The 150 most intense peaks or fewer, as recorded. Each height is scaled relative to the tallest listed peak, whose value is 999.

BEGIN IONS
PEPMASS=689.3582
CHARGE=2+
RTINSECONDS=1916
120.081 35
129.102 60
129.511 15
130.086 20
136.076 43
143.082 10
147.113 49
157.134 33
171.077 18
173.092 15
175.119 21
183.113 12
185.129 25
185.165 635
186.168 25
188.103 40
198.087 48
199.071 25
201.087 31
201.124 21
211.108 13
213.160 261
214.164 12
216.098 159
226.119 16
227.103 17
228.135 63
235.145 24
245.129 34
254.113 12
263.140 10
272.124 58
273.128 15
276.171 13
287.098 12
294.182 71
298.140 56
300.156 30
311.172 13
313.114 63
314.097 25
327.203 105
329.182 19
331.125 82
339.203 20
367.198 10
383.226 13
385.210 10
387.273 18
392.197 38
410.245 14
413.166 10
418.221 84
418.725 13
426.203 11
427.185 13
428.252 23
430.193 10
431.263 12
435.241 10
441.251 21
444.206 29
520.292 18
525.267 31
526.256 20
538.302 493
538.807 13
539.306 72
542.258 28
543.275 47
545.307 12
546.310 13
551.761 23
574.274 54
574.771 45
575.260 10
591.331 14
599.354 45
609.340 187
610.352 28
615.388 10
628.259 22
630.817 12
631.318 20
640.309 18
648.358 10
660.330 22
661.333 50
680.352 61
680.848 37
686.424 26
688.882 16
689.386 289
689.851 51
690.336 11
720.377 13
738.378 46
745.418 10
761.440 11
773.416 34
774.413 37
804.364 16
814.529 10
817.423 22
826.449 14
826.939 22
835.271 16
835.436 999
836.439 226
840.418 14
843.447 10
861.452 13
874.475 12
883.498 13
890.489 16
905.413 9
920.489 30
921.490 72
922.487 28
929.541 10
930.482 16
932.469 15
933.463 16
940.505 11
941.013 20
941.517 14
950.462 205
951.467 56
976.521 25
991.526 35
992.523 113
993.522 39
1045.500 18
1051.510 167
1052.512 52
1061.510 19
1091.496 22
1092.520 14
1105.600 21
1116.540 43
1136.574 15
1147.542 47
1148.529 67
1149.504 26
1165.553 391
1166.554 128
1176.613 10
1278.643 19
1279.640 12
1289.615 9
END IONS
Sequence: VINTDPEAPFFK (99%)
Formula: C65H96N14O19; Precursor error: +3.1 ppm; Share of listed intensity explained: 73%; Bonds covered: 11 of 11; Protein match: Electron transfer flavoprotein alpha subunit (Celly_1954, F0RD75); Taxon: Cellulophaga lytica; Observed mass: 1376.702 Da; Cleavage: one end was not made by the enzyme
Peak labels:
- 120.08: F immonium
- 129.10: y1-H2O
- 130.09: y1-NH3
- 147.11: y1
- 173.09: internal EA-CO
- 185.17: a2
- 186.17: a2 M+1
- 188.10: internal NT-CO
- 198.09: internal NT-H2O
- 201.09: internal EA
- 213.16: b2
- 214.16: b2 M+1
- 216.10: internal NT
- 227.10: internal PE
- 228.14: internal IN
- 245.13: internal PF
- 276.17: y2-H2O
- 294.18: y2
- 298.14: internal PEA
- 311.17: internal INT-H2O
- 313.11: internal NTD-H2O
- 327.20: b3
- 329.18: internal INT
- 331.13: internal NTD
- 392.20: internal PFF
- 410.25: b4-H2O
- 413.17: internal DPEA
- 418.22: y7²⁺
- 418.73: y7²⁺ M+1
- 428.25: b4
- 441.25: y3
- 444.21: internal INTD
- 520.29: y4-H2O
- 525.27: b5-H2O
- 526.26: y9²⁺
- 538.30: y4
- 539.31: y4 M+1
- 542.26: internal PEAPF
- 543.28: b5
- 574.27: y10-H2O²⁺
- 574.77: y10-H2O²⁺ M+1
- 609.34: y5
- 630.82: y11-H2O²⁺
- 680.35: precursor-H2O²⁺
- 680.85: precursor-H2O²⁺ M+1
- 720.38: y6-H2O
- 738.38: y6
- 817.42: y7-H2O
- 835.44: y7
- 836.44: y7 M+1
- 840.42: b8
- 950.46: y8
- 951.47: y8 M+1
- 1051.51: y9
- 1052.51: y9 M+1
- 1147.54: y10-H2O
- 1148.53: y10-NH3
- 1165.55: y10
- 1166.55: y10 M+1
- 1278.64: y11
- 1279.64: y11 M+1

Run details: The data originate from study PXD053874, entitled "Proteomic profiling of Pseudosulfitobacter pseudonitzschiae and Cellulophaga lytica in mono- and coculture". Species listed for the study: Cellulophaga lytica and Pseudosulfitobacter pseudonitzschiae. Sample conditions: material: cells from agar colonies; medium: RMAR agar (1.2% agar). Proteins were cut into peptides with trypsin. Data were collected with HCD fragmentation on Orbitrap Exploris 480.